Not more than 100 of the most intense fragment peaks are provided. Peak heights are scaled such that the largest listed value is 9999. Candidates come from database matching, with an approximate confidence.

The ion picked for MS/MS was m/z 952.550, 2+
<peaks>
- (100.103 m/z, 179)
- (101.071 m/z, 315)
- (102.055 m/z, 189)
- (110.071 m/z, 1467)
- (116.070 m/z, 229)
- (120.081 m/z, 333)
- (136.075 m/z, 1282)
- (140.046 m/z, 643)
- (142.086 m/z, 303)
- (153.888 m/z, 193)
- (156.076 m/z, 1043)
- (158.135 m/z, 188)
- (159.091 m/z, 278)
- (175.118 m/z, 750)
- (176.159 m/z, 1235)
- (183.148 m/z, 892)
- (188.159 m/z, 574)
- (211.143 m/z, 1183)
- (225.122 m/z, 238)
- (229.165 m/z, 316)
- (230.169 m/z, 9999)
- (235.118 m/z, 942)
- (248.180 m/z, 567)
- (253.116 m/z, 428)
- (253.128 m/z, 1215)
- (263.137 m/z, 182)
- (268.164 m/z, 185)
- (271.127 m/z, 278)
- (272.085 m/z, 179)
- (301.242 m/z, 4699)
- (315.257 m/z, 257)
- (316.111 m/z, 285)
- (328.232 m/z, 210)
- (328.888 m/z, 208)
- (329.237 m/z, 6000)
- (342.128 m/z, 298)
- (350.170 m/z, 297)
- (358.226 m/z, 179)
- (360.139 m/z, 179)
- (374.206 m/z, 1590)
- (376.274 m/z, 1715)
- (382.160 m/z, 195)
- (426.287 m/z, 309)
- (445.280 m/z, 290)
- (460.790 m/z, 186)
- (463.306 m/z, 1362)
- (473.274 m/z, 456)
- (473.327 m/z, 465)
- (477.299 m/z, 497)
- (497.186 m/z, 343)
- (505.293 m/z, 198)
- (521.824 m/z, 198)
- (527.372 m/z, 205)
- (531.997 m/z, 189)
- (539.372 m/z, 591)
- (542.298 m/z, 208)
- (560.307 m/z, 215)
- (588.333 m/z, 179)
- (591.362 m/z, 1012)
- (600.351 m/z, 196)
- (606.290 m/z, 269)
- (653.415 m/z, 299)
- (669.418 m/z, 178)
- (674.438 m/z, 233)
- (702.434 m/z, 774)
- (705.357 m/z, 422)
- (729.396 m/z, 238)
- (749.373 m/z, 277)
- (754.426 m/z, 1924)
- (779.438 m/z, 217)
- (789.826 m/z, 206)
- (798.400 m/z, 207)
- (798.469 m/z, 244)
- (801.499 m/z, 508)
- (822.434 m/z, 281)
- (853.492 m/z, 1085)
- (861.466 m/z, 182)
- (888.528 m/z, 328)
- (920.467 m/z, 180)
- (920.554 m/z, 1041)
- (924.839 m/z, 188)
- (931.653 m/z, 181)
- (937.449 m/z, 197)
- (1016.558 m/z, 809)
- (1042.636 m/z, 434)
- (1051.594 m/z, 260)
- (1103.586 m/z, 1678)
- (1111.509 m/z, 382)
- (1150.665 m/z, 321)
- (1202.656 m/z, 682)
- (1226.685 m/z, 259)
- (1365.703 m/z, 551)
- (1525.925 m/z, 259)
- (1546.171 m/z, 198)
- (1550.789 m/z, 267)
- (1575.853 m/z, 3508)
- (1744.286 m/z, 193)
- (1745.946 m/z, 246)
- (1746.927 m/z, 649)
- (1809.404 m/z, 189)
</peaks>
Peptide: (+229.16)-VPLYVSYVYQSK(+229.16)
Confidence: 0.99
PTMs: a TMT 6/10/11-plex tag on the N-terminus and a TMT 6/10/11-plex tag on K12
Monoisotopic mass: 1903.0861 Da
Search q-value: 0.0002
Source protein: Calx-beta domain-containing protein (NEMVEDRAFT_v1g107201, A7S789)
Protein's organism: Nematostella vectensis
Order not shown by the fragments: none
Annotation: y(1) at 376.274; y(2) at 463.306; y(3) at 591.362; y(4) at 754.426; y(5) at 853.492; y(6) at 1016.558; y(7) at 1103.586; y(8) at 1202.656; y(11) at 1575.853; b(1) at 329.237; b(2) at 426.287; b(3) at 539.372; b(4) at 702.434; b(5) at 801.499; b(6) at 888.528; b(7) at 1051.594; b(8) at 1150.665; a(1) at 301.242; a(4) at 674.438; internal PL-CO at 183.148; internal PL at 211.143; internal YV at 263.137; internal YVS at 350.170; internal PLY at 374.206; internal PLYV at 473.274; internal PLYVS at 560.307; immonium Q at 101.071; immonium Y at 136.075; intact tag at 230.169

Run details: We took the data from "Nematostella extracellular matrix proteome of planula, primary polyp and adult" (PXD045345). The sample under study is from Nematostella vectensis. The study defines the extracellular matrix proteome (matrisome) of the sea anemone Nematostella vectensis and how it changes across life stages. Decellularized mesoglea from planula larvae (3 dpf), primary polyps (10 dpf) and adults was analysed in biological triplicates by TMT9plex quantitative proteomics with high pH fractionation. The sample: material: decellularized mesoglea (extracellular matrix). enzyme=trypsin. Recorded on Q Exactive.